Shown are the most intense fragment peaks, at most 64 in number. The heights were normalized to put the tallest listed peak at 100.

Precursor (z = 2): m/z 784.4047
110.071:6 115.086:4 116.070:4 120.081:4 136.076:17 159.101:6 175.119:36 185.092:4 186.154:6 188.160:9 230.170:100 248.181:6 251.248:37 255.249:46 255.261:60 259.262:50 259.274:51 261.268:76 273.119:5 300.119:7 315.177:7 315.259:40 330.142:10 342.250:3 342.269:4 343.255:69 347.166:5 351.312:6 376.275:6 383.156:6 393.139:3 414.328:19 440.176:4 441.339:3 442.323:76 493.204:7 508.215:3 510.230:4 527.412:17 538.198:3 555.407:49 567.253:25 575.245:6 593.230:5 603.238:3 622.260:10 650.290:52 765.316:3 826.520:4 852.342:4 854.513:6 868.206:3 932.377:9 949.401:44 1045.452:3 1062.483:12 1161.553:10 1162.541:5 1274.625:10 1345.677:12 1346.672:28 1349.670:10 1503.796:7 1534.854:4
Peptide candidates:
#1 (+229.16)-LVIPSDM(+15.99)GYGDR (prob. 99%)
Mods: a TMT 6/10/11-plex tag on the N-terminus and oxidation on M7
Molecular formula: C65[13C]4H111N16[15N]O22S
Monoisotopic mass: 1566.7915 Da
Precursor mass error: +2.1 ppm
Bond coverage: 8 of 11
Precursor neutral mass: 1566.795 Da
Fragment matches:
110.071 6 none
115.086 4 none
116.070 4 none
120.081 4 none
136.076 17 imm. Y
159.101 6 none
175.119 36 y1
185.092 4 none
186.154 6 none
188.160 9 none
230.170 100 tag ion
248.181 6 none
251.248 37 none
255.249 46 none
255.261 60 none
259.262 50 none
259.274 51 none
261.268 76 none
273.119 5 y2-NH3
300.119 7 int PSD
315.177 7 none
315.259 40 a1
330.142 10 y3-NH3
342.250 3 none
342.269 4 none
343.255 69 b1
347.166 5 y3
351.312 6 none
376.275 6 none
383.156 6 none
393.139 3 int GYGD
414.328 19 a2
440.176 4 none
441.339 3 none
442.323 76 b2
493.204 7 y4-NH3
508.215 3 none
510.230 4 y4
527.412 17 a3
538.198 3 none
555.407 49 b3
567.253 25 y5
575.245 6 none
593.230 5 none
603.238 3 none
622.260 10 none
650.290 52 y6-CH4SO
765.316 3 y7-CH4SO
826.520 4 a6
852.342 4 none
854.513 6 b6
868.206 3 none
932.377 9 none
949.401 44 y9-CH4SO
1045.452 3 none
1062.483 12 y10-CH4SO
1161.553 10 y11-CH4SO
1162.541 5 none
1274.625 10 none
1345.677 12 none
1346.672 28 none
1349.670 10 none
1503.796 7 none
1534.854 4 none

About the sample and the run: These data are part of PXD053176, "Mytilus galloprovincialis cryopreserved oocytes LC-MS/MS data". Source species: Mytilus galloprovincialis. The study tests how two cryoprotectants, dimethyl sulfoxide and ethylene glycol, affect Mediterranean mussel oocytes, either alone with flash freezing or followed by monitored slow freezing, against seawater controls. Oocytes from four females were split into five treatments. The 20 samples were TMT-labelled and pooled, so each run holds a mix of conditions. The sample: material: oocytes; multiplexed conditions: seawater control, DMSO 1.5 M, ethylene glycol 1.5 M, each cryoprotectant with flash freezing or monitored slow freezing; fraction: 4. The digestion used trypsin. Mass spectrometer: LTQ Orbitrap Elite.